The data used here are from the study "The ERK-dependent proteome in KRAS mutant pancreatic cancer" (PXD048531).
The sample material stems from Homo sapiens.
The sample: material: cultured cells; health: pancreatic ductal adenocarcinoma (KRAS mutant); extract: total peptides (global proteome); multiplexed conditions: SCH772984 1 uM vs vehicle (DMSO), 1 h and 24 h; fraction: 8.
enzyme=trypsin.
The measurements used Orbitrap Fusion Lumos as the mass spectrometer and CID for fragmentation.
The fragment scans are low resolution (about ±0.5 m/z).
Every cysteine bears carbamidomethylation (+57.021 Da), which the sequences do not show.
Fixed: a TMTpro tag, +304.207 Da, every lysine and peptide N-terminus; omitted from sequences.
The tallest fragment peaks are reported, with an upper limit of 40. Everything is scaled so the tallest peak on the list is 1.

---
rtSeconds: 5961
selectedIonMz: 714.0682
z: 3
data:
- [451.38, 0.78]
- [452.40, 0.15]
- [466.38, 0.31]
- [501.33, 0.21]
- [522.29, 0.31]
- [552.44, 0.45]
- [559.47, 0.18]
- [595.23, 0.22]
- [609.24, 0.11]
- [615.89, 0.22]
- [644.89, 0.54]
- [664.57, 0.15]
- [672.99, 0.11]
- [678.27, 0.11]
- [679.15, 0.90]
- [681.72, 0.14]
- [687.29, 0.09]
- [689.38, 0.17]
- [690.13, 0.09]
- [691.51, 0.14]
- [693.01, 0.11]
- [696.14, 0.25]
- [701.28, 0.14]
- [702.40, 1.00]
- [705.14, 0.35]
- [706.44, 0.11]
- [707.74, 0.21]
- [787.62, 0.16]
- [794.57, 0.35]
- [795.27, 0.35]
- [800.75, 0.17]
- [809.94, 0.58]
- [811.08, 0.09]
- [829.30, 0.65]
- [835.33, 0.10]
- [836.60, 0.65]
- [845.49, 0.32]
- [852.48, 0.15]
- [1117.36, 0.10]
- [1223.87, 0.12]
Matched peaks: y_1+ at 451.38 | y_2+ at 522.29 | y_3+ at 609.24 | y_5+ at 852.48 | b_7++ at 501.33 | b_9++ at 595.23 | b_10++ at 644.89 | b_13++ at 809.94 | b_14++ at 845.49 | y_4-NH3+ at 706.44 | b_14-H2O++ at 836.60 | y_1+ isotope at 452.40
Likeliest peptide: DAANILVMGVENSAK
ID confidence: 0.90
Modifications: only the fixed ones
Chemical formula: C80[13C]14H160N20[15N]4O29S
Precursor mass error: -1.3 ppm
Share of listed intensity explained: 36%
Backbone bonds with an ion: 6 of 14
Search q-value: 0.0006
Source protein: Required for meiotic nuclear division protein 1 homolog (RMND1, Q9NWS8)
Protein positions: 205-219
Protein's organism: Homo sapiens